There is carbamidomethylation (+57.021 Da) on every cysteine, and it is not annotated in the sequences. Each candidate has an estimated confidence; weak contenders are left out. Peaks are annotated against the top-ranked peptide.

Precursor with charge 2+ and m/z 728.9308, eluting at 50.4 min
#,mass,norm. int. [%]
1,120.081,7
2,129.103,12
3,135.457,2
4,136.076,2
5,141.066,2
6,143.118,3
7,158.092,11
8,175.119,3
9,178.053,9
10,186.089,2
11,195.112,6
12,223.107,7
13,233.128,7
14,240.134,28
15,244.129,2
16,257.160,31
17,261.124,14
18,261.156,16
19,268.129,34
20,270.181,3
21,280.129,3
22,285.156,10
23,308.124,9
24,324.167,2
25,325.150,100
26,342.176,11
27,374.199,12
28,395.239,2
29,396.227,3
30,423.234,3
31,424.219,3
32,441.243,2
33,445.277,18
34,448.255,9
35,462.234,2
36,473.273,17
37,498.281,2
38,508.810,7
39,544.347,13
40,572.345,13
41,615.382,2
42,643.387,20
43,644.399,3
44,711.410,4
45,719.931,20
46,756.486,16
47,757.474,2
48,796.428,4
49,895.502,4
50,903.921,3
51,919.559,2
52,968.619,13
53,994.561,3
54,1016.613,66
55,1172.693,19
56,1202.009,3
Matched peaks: no assignments
Leading candidate: no confident match

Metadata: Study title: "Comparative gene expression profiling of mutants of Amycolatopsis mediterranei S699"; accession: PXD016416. Source species: Amycolatopsis mediterranei S699. Recorded for this sample: material: cells. Cleaved with trypsin. Analysis was carried out on Q Exactive.